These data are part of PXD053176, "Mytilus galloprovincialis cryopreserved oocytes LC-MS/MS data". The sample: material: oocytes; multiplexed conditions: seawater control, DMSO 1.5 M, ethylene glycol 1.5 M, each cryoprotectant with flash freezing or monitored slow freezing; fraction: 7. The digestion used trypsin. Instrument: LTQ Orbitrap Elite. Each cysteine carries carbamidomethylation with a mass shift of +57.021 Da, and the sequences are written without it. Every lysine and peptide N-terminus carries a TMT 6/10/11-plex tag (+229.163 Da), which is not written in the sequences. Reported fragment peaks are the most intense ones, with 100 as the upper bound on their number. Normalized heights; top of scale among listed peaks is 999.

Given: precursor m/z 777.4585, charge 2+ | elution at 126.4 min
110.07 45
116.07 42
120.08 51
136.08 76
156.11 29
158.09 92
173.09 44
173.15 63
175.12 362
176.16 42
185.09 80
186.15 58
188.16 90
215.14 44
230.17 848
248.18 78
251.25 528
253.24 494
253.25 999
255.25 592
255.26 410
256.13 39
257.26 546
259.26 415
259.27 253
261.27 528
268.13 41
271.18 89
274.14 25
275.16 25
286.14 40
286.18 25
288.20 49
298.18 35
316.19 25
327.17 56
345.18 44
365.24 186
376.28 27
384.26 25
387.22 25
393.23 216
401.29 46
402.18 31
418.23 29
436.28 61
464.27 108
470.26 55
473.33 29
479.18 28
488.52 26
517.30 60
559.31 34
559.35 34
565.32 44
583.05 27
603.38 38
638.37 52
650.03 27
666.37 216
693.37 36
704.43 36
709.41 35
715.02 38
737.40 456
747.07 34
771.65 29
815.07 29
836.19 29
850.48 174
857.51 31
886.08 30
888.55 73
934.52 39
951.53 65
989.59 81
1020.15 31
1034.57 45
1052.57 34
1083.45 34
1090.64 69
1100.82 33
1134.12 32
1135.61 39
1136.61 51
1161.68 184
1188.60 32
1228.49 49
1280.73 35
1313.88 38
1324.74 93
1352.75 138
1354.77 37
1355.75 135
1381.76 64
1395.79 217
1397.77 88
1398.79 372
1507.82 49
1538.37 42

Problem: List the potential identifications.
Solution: YATTAITTTILR
Certainty: high

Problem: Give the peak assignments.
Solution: 230.17 is cleaved tag, 737.40 is b(5), 175.12 is y(1), 666.37 is b(4), 393.23 is b(1), 365.24 is a(1), 1161.68 is y(11), 850.48 is b(6), 464.27 is b(2), 158.09 is y(1)-NH3, 271.18 is y(2)-NH3, 989.59 is y(9), 136.08 is imm. Y, 888.55 is y(8), 1090.64 is y(10), 951.53 is b(7), 436.28 is a(2), 638.37 is a(4), 288.20 is y(2), 401.29 is y(3), 1034.57 is b(8)-H2O, 565.32 is b(3), 345.18 is int. ATTA, 256.13 is int. ATT-H2O, 1135.61 is b(9)-H2O, 603.38 is y(5), 704.43 is y(6), 298.18 is int. ITT-H2O, 709.41 is a(5), 316.19 is int. ITT, 387.22 is int. TTAI, 274.14 is int. ATT, 286.18 is int. TAI, 384.26 is y(3)-NH3

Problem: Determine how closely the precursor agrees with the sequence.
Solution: Theoretical m/z 777.4587; mass error -0.2 ppm.

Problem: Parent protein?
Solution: Aspartyl aminopeptidase (MGAL_10B022580, A0A8B6CUP0), residues 383 to 394; it is shared, with other genes numbering 1.

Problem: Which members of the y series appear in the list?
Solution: y1, y2, y3, y5, y6, y8, y9, y10 and y11.

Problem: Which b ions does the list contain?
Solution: b1, b2, b3, b4, b5, b6 and b7.